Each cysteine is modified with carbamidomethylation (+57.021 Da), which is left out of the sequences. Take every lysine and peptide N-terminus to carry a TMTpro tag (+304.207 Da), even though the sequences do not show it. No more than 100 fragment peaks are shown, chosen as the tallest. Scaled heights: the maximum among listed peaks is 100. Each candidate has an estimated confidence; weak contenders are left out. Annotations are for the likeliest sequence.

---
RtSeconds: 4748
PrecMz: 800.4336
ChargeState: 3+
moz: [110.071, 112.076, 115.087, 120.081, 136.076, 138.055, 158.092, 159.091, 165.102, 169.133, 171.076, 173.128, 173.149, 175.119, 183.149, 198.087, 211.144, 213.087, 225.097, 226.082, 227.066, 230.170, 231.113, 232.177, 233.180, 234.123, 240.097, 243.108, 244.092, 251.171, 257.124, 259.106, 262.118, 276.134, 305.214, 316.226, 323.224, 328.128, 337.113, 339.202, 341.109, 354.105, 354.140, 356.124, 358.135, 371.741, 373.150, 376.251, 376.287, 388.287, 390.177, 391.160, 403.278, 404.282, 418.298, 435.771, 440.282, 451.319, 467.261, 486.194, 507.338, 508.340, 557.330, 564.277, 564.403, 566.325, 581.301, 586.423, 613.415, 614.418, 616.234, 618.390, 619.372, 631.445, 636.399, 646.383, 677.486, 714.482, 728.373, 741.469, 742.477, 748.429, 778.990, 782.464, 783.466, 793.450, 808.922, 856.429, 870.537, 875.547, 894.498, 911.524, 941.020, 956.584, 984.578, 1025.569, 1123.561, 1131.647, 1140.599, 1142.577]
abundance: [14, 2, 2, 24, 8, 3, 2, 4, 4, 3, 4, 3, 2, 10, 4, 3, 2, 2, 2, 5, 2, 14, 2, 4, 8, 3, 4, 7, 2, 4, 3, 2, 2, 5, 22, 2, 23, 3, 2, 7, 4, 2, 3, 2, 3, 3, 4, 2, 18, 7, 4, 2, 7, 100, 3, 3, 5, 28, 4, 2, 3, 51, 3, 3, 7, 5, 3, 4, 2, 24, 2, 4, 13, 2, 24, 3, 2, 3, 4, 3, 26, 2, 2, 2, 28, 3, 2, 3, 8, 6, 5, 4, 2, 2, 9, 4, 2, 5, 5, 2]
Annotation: {"y1 +K": 451.319, "y2 +G": 508.340, "y3 +Q": 636.399, "y4 +F": 783.466, "y5 +Q": 911.524, "y6 +N": 1025.569, "y7 +D": 1140.599, "b1 +V": 404.282, "b3 +PL": 614.418, "b4 +Q": 742.477, "b5 +Q": 870.537, "b6 +N": 984.578, "b7 +F": 1131.647, "y3-H2O": 618.390, "y3-NH3": 619.372, "y5-NH3": 894.498, "y7-NH3": 1123.561, "a1": 376.287, "a3": 586.423, "a4": 714.482, "a6": 956.584, "int(PL-CO)": 183.149, "int(PL)": 211.144, "int(NF-CO)": 234.123, "int(QN)": 243.108, "int(QD)": 244.092, "int(QQ)": 257.124, "int(NF)": 262.118, "int(FQ)": 276.134, "int(PLQ)": 339.202, "int(QDN)": 358.135, "int(QNF)": 390.177, "int(FQD)": 391.160, "int(PLQQ)": 467.261, "int(QDNQ)": 486.194, "int(PLQQN)": 581.301, "int(PLQQNF)": 728.373, "imm(F)": 120.081, "cleaved tag": 305.214}
Best candidate: VPLQQNFQDNQFQGK
Certainty: high, 99%
Molecular formula: C95[13C]14H169N25[15N]4O31 | Error: -4.2 ppm | Matched intensity: 66% | Bond coverage: 13 of 14 | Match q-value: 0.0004 | Measured neutral mass: 2398.279 Da

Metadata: Sample: Homo sapiens. Protein digestion was performed with trypsin. The instrument in this experiment was Orbitrap Exploris 480; ions were fragmented by HCD.